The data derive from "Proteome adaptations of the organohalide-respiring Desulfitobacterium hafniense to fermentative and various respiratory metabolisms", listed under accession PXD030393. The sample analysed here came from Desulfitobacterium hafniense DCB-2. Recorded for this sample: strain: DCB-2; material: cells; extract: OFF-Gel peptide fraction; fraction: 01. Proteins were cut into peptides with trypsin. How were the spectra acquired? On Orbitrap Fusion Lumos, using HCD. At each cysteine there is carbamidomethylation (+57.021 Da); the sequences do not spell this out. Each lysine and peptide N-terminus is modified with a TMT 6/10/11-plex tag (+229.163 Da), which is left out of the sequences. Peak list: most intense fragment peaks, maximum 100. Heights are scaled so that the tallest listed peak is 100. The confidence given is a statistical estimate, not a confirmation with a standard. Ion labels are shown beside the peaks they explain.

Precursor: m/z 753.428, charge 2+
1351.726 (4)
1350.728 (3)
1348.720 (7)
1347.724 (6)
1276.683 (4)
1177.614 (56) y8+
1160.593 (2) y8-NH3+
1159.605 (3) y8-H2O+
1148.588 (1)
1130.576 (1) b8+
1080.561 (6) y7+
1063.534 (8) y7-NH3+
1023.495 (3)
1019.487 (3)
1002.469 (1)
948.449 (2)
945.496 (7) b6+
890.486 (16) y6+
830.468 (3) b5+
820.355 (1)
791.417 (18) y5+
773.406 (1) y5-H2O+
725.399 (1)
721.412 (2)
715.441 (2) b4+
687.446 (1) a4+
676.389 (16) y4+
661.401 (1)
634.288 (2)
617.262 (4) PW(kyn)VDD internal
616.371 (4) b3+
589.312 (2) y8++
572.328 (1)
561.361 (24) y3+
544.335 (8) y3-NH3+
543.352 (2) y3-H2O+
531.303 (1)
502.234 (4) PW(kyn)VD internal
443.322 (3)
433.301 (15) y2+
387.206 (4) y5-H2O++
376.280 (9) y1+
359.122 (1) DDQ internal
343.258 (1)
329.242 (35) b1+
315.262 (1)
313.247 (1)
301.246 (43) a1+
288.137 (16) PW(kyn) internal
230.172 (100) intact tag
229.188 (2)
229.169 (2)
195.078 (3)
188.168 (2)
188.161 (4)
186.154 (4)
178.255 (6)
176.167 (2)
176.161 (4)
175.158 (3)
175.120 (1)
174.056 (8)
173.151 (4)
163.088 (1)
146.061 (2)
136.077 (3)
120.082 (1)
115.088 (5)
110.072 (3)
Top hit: VPW(kyn)VDDQGK
Reliability: very likely, 90%
Modifications: oxidation to kynurenine on W3; Protein match: Glutamate dehydrogenase (Dhaf_4852, B8G0B1); Protein positions: 62-70; Species: Desulfitobacterium hafniense; Neutral mass: 1504.841 Da; Order taken from the database: none